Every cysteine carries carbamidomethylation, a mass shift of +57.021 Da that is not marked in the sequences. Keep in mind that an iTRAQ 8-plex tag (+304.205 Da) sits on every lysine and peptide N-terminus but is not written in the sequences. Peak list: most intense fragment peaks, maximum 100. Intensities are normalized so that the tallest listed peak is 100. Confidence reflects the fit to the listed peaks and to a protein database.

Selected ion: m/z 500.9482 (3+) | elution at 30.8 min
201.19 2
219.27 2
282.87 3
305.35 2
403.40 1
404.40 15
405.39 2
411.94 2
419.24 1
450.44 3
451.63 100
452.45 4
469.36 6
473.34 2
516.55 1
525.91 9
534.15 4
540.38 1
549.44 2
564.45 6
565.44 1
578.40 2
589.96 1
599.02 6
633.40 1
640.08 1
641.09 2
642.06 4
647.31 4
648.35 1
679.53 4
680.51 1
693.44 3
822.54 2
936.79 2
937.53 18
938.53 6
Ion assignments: y2^2+ at 282.87, b1 at 404.40, b1 isotope at 405.39, y1 at 451.63, y1 isotope at 452.45, b6^2+ at 469.36, b7^2+ at 525.91, y7^2+ at 549.44, y2 at 564.45, y2 isotope at 565.44, y3 at 679.53, y3 isotope at 680.51, b4 at 693.44, b5 at 822.54, b6 at 937.53, b6 isotope at 938.53
Match: VSSDEDLK 0.98
Modified residues: only the fixed ones; Precursor mass error: -4.3 ppm; Share of listed intensity explained: 80%; Cleavages seen: 5 of 7; Stretches of unproven order: S2-D4

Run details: Sample source (organism): Rattus rattus. The proteins were cleaved with trypsin. Acquisition: CID on LTQ Orbitrap Velos. Fragment m/z values are accurate only to about 0.5.